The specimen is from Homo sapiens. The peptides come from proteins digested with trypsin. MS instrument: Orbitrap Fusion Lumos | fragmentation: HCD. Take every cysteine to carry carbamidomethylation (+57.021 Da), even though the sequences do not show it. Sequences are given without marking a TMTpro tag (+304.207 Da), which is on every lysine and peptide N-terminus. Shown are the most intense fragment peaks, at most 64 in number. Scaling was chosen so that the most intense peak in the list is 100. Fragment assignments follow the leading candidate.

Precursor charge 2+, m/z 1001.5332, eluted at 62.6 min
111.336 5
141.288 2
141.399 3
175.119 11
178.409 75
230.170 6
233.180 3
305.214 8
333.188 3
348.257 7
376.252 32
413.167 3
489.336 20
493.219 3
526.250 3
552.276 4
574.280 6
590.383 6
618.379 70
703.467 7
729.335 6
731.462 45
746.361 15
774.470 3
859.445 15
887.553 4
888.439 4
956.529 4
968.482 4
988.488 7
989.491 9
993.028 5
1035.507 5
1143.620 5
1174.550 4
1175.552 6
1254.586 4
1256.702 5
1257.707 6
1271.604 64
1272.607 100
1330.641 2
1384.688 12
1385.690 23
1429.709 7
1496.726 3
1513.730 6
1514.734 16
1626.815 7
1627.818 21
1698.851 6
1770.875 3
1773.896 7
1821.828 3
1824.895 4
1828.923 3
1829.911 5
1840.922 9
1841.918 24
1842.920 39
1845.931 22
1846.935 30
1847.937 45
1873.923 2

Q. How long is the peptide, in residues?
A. Length: 16 residues.

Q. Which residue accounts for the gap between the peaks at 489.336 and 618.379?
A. The gap equals 129.043 and corresponds to glutamate (E), which has a residue mass of 129.043.

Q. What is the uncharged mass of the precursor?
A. The neutral mass is 2001.052 Da, from (m/z − 1.00728) × 2.

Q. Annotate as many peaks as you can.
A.
m/z 175.119: y1
m/z 305.214: intact tag
m/z 333.188: y3
m/z 348.257: a1
m/z 376.252: b1
m/z 413.167: int PGEE
m/z 489.336: b2
m/z 493.219: y4
m/z 526.250: int PGEEL
m/z 574.280: y5-18
m/z 590.383: a3
m/z 618.379: b3
m/z 703.467: a4
m/z 729.335: y7-17
m/z 731.462: b4
m/z 746.361: y7
m/z 859.445: y8
m/z 988.488: y9
m/z 993.028: p-17^2
m/z 1143.620: b8
m/z 1174.550: y11
m/z 1175.552: y11 13C
m/z 1254.586: y12-17
m/z 1256.702: b9
m/z 1257.707: b9 13C
m/z 1271.604: y12
m/z 1384.688: y13
m/z 1513.730: y14
m/z 1626.815: y15

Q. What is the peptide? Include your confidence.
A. ALEIPGEELPGVCSAR (99%)